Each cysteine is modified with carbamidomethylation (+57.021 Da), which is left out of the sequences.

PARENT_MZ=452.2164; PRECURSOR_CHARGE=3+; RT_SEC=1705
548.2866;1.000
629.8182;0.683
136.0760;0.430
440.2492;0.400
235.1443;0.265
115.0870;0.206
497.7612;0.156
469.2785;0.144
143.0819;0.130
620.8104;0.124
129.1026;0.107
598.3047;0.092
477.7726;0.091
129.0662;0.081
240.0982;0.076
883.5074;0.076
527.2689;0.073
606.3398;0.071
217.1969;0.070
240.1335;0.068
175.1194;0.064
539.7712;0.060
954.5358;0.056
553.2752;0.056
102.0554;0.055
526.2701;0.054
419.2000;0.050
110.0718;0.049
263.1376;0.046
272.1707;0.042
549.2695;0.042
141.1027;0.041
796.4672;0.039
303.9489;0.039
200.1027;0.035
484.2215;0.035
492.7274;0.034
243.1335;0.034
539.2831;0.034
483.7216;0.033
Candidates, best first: {"EQLEEQASQHR": 0.90}
Mass error: +0.0 ppm
Share of listed intensity explained: 11%
Observed mass: 1353.627 Da
Residues the ladder does not order: E1-Q2, E4-Q6, S8-H10
Peak identities: 175.1194 -> y1 +R; 527.2689 -> y4 +SQH; 598.3047 -> y5 +A; 492.7274 -> y8^2+ +EEQ; 549.2695 -> y9^2+ +L; 419.2000 -> y7-H2O^2+; 483.7216 -> y8-H2O^2+; 240.0982 -> b2-H2O; 102.0554 -> a1; 110.0718 -> H immonium; 484.2215 -> y8-H2O^2+ M+1

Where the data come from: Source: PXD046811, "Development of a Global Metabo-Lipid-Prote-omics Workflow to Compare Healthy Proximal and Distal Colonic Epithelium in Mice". Sample: Mus musculus. Conditions of this sample: genotype: wild type; health: healthy. Proteins were proteolysed with trypsin. These are HCD spectra acquired on Q Exactive HF-X.